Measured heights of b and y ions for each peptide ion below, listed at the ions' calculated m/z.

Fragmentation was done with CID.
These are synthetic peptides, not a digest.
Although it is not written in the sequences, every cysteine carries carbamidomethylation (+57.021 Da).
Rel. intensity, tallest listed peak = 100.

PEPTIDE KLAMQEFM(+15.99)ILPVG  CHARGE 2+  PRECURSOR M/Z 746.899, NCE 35
mz 272.160 abund 29 y3
mz 385.245 abund 9 y4
mz 498.329 abund 2 y5
mz 554.780 abund 5 b9 2+
mz 572.323 abund 5 b5
mz 611.322 abund 10 b10 2+
mz 645.364 abund 4 y6
mz 659.849 abund 12 b11 2+
mz 701.365 abund 8 b6
mz 709.383 abund 24 b12 2+
mz 792.432 abund 3 y7
mz 848.433 abund 6 b7
mz 921.475 abund 3 y8
mz 995.469 abund 4 b8
mz 1108.553 abund 18 b9
mz 1221.637 abund 100 b10

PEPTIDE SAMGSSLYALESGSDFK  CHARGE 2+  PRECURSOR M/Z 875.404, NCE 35
mz 290.117 abund 1 b3
mz 294.181 abund 9 y2
mz 347.138 abund 3 b4
mz 409.208 abund 9 y3
mz 434.170 abund 4 b5
mz 496.240 abund 15 y4
mz 521.202 abund 2 b6
mz 553.262 abund 32 y5
mz 558.764 abund 2 y10 2+
mz 634.286 abund 13 b7
mz 640.294 abund 76 y6
mz 702.338 abund 1 y13 2+
mz 730.849 abund 3 y14 2+
mz 769.336 abund 85 y7
mz 796.369 abund 50 y15 2+
mz 797.350 abund 23 b8
mz 831.888 abund 4 y16 2+
mz 882.420 abund 35 y8
mz 953.457 abund 89 y9
mz 981.471 abund 27 b10
mz 1110.514 abund 32 b11
mz 1116.521 abund 100 y10
mz 1197.546 abund 20 b12
mz 1229.605 abund 24 y11
mz 1254.567 abund 7 b13
mz 1316.637 abund 22 y12
mz 1341.599 abund 7 b14
mz 1403.669 abund 8 y13
mz 1456.626 abund 9 b15
mz 1460.690 abund 13 y14
mz 1591.731 abund 2 y15
mz 1603.694 abund 10 b16

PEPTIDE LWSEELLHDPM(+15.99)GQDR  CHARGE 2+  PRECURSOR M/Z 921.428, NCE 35
mz 475.226 abund 4 y4
mz 645.288 abund 4 b5
mz 663.809 abund 4 y11 2+
mz 712.829 abund 4 b12 2+
mz 719.314 abund 100 y6
mz 728.330 abund 2 y12 2+
mz 758.372 abund 12 b6
mz 771.846 abund 12 y13 2+
mz 834.341 abund 30 y7
mz 864.886 abund 2 y14 2+
mz 871.456 abund 14 b7
mz 971.400 abund 38 y8
mz 1008.515 abund 26 b8
mz 1084.484 abund 16 y9
mz 1123.542 abund 98 b9
mz 1197.568 abund 8 y10
mz 1326.611 abund 2 y11
mz 1667.737 abund 6 b14

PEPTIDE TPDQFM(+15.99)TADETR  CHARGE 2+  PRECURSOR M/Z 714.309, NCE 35
mz 276.167 abund 28 y2
mz 314.135 abund 11 b3
mz 405.209 abund 31 y3
mz 442.193 abund 30 b4
mz 493.716 abund 5 y8 2+
mz 520.236 abund 42 y4
mz 589.262 abund 15 b5
mz 591.273 abund 52 y5
mz 615.259 abund 20 y10 2+
mz 663.785 abund 100 y11 2+
mz 692.321 abund 76 y6
mz 736.297 abund 8 b6
mz 837.345 abund 3 b7
mz 839.356 abund 53 y7
mz 908.382 abund 6 b8
mz 986.425 abund 89 y8
mz 1023.409 abund 17 b9
mz 1114.483 abund 21 y9
mz 1152.451 abund 12 b10
mz 1229.510 abund 19 y10

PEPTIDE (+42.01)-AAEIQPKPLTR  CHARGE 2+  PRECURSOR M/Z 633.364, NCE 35
mz 185.092 abund 3 b2
mz 314.135 abund 33 b3
mz 356.229 abund 1 y6 2+
mz 420.259 abund 1 y7 2+
mz 427.219 abund 12 b4
mz 476.801 abund 13 y8 2+
mz 486.303 abund 22 y4
mz 541.322 abund 5 y9 2+
mz 576.840 abund 10 y10 2+
mz 614.398 abund 4 y5
mz 711.451 abund 100 y6
mz 839.510 abund 27 y7
mz 952.594 abund 8 y8
mz 1081.636 abund 1 y9

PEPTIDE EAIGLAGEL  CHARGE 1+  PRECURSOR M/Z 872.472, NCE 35
mz 371.193 abund 5 b4
mz 389.203 abund 3 y4
mz 484.277 abund 11 b5
mz 502.287 abund 4 y5
mz 555.314 abund 25 b6
mz 559.309 abund 20 y6
mz 612.335 abund 14 b7
mz 672.393 abund 24 y7
mz 741.378 abund 100 b8
mz 743.430 abund 2 y8

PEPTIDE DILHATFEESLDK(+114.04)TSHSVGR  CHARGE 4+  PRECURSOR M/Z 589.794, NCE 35
mz 229.118 abund 5 b2
mz 232.140 abund 2 y2
mz 278.154 abund 2 y5 2+
mz 321.670 abund 4 y6 2+
mz 326.177 abund 2 b6 2+
mz 329.177 abund 3 y8 3+
mz 331.209 abund 3 y3
mz 342.202 abund 2 b3
mz 367.520 abund 1 y9 3+
mz 372.193 abund 5 y7 2+
mz 399.711 abund 3 b7 2+
mz 405.214 abund 8 y10 3+
mz 418.241 abund 10 y4
mz 434.225 abund 12 y11 3+
mz 464.232 abund 9 b8 2+
mz 477.239 abund 5 y12 3+
mz 479.261 abund 5 b4
mz 493.262 abund 26 y8 2+
mz 520.253 abund 7 y13 3+
mz 528.753 abund 21 b9 2+
mz 538.598 abund 1 b13 3+
mz 550.776 abund 100 y9 2+
mz 555.300 abund 5 y5
mz 569.276 abund 14 y14 3+
mz 572.269 abund 17 b10 2+
mz 602.959 abund 2 y15 3+
mz 607.318 abund 39 y10 2+
mz 626.638 abund 8 y16 3+
mz 628.812 abund 10 b11 2+
mz 642.332 abund 5 y6
mz 646.978 abund 3 b16 3+
mz 651.346 abund 85 b6
mz 672.324 abund 26 y17 3+
mz 686.325 abund 2 b12 2+
mz 709.011 abund 3 b18 3+
mz 710.019 abund 53 y18 3+
mz 715.355 abund 32 y12 2+
mz 743.379 abund 4 y7
mz 747.713 abund 1 y19 3+
mz 779.876 abund 23 y13 2+
mz 798.414 abund 12 b7
mz 807.394 abund 3 b13 2+
mz 853.411 abund 2 y14 2+
mz 901.434 abund 1 b15 2+
mz 903.934 abund 3 y15 2+
mz 927.457 abund 13 b8
mz 939.453 abund 4 y16 2+
mz 1056.500 abund 6 b9
mz 1143.532 abund 4 b10